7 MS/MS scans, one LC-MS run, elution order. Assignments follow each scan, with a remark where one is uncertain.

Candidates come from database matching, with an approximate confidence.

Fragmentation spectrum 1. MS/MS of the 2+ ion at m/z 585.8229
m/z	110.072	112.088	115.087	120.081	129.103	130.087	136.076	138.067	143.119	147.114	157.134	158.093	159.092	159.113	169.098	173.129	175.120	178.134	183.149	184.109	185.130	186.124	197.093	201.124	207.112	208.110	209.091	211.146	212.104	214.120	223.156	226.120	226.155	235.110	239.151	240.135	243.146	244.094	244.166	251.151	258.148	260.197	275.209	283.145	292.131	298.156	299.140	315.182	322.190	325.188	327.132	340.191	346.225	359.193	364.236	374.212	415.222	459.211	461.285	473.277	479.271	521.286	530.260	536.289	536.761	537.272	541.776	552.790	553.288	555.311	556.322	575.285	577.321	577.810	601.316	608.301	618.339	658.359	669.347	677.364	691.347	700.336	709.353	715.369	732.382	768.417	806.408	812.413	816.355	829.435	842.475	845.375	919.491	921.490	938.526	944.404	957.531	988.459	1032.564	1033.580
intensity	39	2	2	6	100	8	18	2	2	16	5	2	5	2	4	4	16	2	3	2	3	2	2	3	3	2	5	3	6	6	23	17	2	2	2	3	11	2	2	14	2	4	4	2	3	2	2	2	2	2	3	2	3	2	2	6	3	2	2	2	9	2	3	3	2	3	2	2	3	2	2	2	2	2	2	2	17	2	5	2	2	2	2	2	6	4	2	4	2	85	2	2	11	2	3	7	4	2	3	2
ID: HIIEDTWKK picked at isotope +1
Conf.: 0.98
Matched peaks:
m/z 129.103: y1-H2O
m/z 110.072: H immonium
m/z 223.156: a2
m/z 147.114: y1
m/z 251.151: b2
m/z 919.491: y7
m/z 130.087: y1-NH3
m/z 159.092: W immonium
m/z 275.209: y2
m/z 1032.564: y8
m/z 346.225: b3-H2O
m/z 709.353: b6
m/z 691.347: b6-H2O
m/z 461.285: y3
m/z 459.211: internal-IEDT
m/z 608.301: b5
m/z 364.236: b3
m/z 677.364: y5
m/z 806.408: y6
Probable second peptide in the scan: VNKPNPFGAAR (2+, m/z 585.82): y1 175.120, b2 214.120, y5 521.286, y6 618.339, y7 732.382, y8 829.435, y9 957.531

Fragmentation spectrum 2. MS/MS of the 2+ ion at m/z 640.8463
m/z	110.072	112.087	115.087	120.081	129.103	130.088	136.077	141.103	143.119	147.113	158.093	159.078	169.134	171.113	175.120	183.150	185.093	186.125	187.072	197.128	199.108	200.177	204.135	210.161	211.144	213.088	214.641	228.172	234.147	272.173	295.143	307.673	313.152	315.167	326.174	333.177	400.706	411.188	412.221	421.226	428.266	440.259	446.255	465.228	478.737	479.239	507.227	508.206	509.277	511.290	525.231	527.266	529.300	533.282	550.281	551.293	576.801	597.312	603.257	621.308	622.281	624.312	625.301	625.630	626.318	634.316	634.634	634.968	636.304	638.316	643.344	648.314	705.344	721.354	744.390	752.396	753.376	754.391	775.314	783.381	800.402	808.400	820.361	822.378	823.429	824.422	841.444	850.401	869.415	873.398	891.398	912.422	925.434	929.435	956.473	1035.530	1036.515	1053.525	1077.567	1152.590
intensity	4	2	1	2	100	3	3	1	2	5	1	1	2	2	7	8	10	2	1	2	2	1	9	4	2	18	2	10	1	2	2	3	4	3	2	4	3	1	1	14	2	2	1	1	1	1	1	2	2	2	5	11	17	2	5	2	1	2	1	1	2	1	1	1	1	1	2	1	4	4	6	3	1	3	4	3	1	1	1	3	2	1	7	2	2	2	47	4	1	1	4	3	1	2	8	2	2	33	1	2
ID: KVPDPTNPVEGK
Conf.: 0.99
Matched peaks:
m/z 129.103: y1-H2O
m/z 841.444: y8
m/z 1053.525: y10
m/z 213.088: internal-PD
m/z 529.300: y5
m/z 421.226: y8(2+)
m/z 527.266: y10(2+)
m/z 185.093: internal-PD-CO
m/z 228.172: b2
m/z 204.135: y2
m/z 956.473: y9
m/z 643.344: y6
m/z 147.113: y1
m/z 525.231: internal-PDPTN
m/z 333.177: y3
m/z 638.316: internal-PTNPVE
m/z 744.390: y7
m/z 210.161: b2-H2O
m/z 313.152: internal-PTN
m/z 315.167: y3-H2O
m/z 130.088: y1-NH3
m/z 752.396: b7
m/z 823.429: y8-H2O
m/z 509.277: internal-PTNPV
m/z 197.128: internal-VP
m/z 171.113: internal-PT-CO
m/z 1152.590: y11
m/z 824.422: y8-NH3
m/z 169.134: internal-VP-CO
m/z 511.290: y5-H2O
m/z 211.144: b2-NH3
m/z 186.125: y2-H2O
m/z 199.108: internal-PT
m/z 326.174: internal-PVE
m/z 295.143: internal-PTN-H2O
m/z 622.281: internal-PDPTNP
m/z 479.239: y9(2+) M+1
m/z 478.737: y9(2+)
m/z 626.318: y6-NH3
m/z 159.078: internal-EG-CO
m/z 200.177: a2
m/z 411.188: internal-PDPT
m/z 187.072: internal-EG
m/z 412.221: y8-H2O(2+)
m/z 576.801: y11(2+)
m/z 1077.567: b10

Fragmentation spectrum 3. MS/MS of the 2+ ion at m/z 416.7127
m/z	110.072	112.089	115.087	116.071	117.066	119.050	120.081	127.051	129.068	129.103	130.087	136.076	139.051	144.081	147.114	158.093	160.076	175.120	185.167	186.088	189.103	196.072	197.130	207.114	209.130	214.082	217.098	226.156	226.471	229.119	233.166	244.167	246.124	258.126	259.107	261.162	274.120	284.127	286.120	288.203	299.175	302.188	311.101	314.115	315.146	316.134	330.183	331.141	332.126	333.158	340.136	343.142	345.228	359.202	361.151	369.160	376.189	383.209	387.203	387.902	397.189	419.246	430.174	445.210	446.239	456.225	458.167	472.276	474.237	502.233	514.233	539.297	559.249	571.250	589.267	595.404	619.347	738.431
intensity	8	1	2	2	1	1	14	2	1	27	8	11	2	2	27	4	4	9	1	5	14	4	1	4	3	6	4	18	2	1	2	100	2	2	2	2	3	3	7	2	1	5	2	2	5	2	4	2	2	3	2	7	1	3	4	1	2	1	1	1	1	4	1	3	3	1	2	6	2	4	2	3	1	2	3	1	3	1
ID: GS[Dehydrated]SFLDPK
Conf.: 0.55
Other contenders: GSS[Dehydrated]FLDPK, probability 0.30
Matched peaks (best match):
m/z 244.167: y2
m/z 147.114: y1
m/z 129.103: y1-H2O
m/z 226.156: y2-H2O
m/z 120.081: F immonium
m/z 130.087: y1-NH3
m/z 343.142: b4-H2O
m/z 472.276: y4
m/z 214.082: b3
m/z 186.088: a3
m/z 196.072: b3-H2O
m/z 361.151: b4
m/z 333.158: a4
m/z 589.267: b6
m/z 619.347: y5
m/z 446.239: a5
m/z 127.051: b2
m/z 233.166: internal-FL-CO
m/z 474.237: b5
m/z 571.250: b6-H2O
m/z 261.162: internal-FL
m/z 376.189: internal-FLD
m/z 456.225: b5-H2O
m/z 229.119: internal-LD

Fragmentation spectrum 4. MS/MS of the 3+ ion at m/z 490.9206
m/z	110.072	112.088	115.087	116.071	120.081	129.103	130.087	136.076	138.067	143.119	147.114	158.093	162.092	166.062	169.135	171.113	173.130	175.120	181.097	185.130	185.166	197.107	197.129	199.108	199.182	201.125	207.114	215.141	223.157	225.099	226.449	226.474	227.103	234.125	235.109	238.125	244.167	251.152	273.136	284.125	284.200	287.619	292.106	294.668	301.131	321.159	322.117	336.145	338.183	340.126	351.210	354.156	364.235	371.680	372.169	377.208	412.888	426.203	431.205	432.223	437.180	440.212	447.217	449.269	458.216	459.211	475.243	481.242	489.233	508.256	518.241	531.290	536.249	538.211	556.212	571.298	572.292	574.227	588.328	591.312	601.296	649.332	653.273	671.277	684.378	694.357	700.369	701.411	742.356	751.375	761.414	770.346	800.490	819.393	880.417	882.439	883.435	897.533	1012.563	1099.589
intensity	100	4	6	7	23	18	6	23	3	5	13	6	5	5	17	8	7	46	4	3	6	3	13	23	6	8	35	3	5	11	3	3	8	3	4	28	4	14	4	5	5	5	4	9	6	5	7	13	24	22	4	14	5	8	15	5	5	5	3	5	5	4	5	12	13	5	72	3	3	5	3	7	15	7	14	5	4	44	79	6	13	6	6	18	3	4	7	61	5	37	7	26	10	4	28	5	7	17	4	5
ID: AFH[Oxidation]SDPVILHYR
Conf.: 0.60
Matched peaks:
m/z 110.072: H immonium
m/z 588.328: y4
m/z 475.243: y3
m/z 701.411: y5
m/z 175.120: y1
m/z 574.227: b5
m/z 238.125: y3(2+)
m/z 770.346: b7
m/z 338.183: y2
m/z 136.076: Y immonium
m/z 120.081: F immonium
m/z 671.277: b6
m/z 169.135: internal-PV-CO
m/z 897.533: y7
m/z 372.169: b3
m/z 556.212: b5-H2O
m/z 354.156: b3-H2O
m/z 251.152: internal-LH
m/z 197.129: internal-PV
m/z 458.216: y3-NH3
m/z 336.145: b6(2+)
m/z 449.269: y7(2+)
m/z 294.668: y4(2+)
m/z 883.435: b8
m/z 700.369: y11(2+)
m/z 653.273: b6-H2O
m/z 301.131: internal-FH[Oxidation]
m/z 158.093: y1-NH3
m/z 321.159: y2-NH3
m/z 742.356: a7
m/z 223.157: internal-LH-CO
m/z 1099.589: y9
m/z 364.235: internal-ILH
m/z 571.298: y4-NH3
m/z 287.619: b5(2+)
m/z 112.088: R-NH3 immonium
m/z 351.210: y5(2+)
m/z 273.136: internal-FH[Oxidation]-CO
m/z 1012.563: y8
m/z 684.378: y5-NH3

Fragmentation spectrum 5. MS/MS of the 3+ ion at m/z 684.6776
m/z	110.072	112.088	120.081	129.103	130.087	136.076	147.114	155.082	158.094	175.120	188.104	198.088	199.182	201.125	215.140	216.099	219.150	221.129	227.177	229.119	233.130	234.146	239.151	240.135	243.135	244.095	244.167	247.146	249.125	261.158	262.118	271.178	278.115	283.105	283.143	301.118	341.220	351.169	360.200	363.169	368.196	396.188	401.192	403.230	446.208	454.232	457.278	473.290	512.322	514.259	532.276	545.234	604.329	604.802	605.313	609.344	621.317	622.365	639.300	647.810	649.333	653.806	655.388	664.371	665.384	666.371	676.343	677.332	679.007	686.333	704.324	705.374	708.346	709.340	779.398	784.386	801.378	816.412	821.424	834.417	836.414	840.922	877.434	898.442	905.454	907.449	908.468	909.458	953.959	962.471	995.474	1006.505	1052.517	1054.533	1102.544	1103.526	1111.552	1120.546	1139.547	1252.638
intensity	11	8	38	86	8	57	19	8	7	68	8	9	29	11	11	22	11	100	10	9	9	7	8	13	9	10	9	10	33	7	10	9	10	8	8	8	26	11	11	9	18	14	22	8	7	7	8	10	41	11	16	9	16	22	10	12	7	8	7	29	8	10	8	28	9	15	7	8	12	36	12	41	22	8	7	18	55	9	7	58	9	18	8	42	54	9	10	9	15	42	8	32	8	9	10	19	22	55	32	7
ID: unknown

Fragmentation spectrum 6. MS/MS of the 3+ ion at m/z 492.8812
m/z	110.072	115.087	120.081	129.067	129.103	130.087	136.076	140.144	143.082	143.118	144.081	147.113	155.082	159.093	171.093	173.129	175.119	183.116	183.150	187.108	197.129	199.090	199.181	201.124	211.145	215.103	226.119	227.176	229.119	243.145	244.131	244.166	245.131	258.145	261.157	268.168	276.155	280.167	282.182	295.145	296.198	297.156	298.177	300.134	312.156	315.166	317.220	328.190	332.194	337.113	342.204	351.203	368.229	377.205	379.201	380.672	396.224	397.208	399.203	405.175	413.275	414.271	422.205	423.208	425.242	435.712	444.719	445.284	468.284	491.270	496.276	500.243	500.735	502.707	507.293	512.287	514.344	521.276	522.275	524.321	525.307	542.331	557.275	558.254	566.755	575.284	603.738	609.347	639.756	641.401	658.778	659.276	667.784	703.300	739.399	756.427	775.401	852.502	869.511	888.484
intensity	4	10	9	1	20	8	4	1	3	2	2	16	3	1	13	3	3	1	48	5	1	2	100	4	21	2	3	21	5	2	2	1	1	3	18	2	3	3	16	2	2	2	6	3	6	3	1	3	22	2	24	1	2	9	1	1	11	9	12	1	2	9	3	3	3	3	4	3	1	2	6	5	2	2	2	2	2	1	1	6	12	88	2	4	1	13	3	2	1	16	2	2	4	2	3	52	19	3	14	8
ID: unassigned

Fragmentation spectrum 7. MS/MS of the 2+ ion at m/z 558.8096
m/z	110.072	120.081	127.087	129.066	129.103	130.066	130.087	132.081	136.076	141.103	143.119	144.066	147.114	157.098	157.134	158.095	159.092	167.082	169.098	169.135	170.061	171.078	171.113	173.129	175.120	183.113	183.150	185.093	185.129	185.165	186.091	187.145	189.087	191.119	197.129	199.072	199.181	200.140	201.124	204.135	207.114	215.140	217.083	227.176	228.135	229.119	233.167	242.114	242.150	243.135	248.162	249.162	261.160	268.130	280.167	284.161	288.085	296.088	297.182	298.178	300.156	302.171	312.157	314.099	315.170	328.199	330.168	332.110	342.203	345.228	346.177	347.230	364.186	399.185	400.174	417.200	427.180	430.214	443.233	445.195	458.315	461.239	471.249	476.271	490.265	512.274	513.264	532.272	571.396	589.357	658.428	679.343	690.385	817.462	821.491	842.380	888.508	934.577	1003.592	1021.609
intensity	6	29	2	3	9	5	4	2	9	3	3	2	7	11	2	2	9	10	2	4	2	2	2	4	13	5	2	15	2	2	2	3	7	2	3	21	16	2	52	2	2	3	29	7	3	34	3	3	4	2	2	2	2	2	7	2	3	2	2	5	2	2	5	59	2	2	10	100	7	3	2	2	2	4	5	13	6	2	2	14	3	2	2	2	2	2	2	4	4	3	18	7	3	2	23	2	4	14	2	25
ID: DLADIIEVTK
Conf.: 0.90
Matched peaks:
m/z 201.124: a2
m/z 229.119: b2
m/z 129.103: y1-H2O
m/z 147.114: y1
m/z 888.508: y8
m/z 130.087: y1-NH3
m/z 589.357: y5
m/z 817.462: y7
m/z 248.162: y2
m/z 476.271: y4
m/z 347.230: y3
m/z 300.156: b3

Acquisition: The proteins had been digested by trypsin. Peptide fragmentation: HCD.